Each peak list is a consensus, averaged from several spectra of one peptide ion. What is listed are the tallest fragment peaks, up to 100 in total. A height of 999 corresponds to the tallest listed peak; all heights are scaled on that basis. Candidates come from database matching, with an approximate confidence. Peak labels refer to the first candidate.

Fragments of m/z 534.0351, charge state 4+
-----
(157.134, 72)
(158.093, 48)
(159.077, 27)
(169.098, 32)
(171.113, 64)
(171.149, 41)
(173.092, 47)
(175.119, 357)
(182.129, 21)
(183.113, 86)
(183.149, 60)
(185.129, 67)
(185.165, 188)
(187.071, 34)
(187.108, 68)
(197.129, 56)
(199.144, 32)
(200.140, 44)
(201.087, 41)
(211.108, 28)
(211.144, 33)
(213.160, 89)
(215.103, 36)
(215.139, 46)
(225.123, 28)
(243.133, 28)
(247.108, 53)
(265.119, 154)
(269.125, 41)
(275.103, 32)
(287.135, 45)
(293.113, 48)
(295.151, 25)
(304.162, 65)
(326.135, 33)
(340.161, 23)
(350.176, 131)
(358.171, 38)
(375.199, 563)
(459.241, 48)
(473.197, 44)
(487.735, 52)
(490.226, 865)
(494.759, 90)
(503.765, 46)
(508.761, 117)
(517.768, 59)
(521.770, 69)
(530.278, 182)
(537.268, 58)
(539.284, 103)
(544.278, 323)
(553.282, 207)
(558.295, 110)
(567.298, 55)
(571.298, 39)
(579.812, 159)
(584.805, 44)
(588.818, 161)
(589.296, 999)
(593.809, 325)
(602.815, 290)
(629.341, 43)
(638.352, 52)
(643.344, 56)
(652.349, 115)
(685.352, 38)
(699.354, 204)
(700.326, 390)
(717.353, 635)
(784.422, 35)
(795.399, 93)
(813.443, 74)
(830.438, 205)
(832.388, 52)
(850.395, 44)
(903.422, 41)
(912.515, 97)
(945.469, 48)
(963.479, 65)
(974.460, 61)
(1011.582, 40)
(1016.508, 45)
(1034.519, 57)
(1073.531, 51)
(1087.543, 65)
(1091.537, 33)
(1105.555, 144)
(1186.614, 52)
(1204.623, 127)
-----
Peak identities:
589.296,y5
490.226,y4
717.353,y6
375.199,y3
700.326,y6-NH3
175.119,y1
593.809,b11-H2O(2+)
544.278,b10-H2O(2+)
602.815,b11(2+)
553.282,b10(2+)
830.438,y7
185.165,internal VL-CO
265.119,a2
1105.555,b10
350.176,y6-H2O(2+)
1204.623,b11
508.761,b9-H2O(2+)
652.349,b12(2+)
213.160,internal VL
813.443,b15-H2O(2+)
157.134,internal IA-CO
187.108,internal VD-CO
185.129,internal IA
1087.543,b10-H2O
304.162,y2
963.479,b8
171.113,internal AV
1034.519,b9
643.344,b12-H2O(2+)
832.388,b7-H2O
1186.614,b11-H2O
293.113,b2
158.093,y1-NH3
945.469,b8-H2O
173.092,internal AE-CO
215.139,internal EI-CO
287.135,y2-NH3
1016.508,b9-H2O
473.197,y4-NH3
850.395,b7
171.149,internal VV-CO
201.087,internal AE
358.171,y3-NH3
215.103,internal VD
187.071,internal DA
199.144,internal VV
275.103,b2-H2O
225.123,internal EI-H2O
211.108,b3(2+)
243.133,internal EI
159.077,internal DA-CO
295.151,y5(2+)
Best candidate: EYKKGDEIAAVVLQVDAER
Estimated probability: 0.99
Lower-ranked matches: n/a
Modifications: none; Chemical formula: C93H153N25O32; Backbone bonds with an ion: 14 of 18; Protein match: Small ribosomal subunit protein bS1 (rpsA, P0AG67); Organism: Escherichia coli

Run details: Sample species: Escherichia coli. The method of fragmentation was HCD.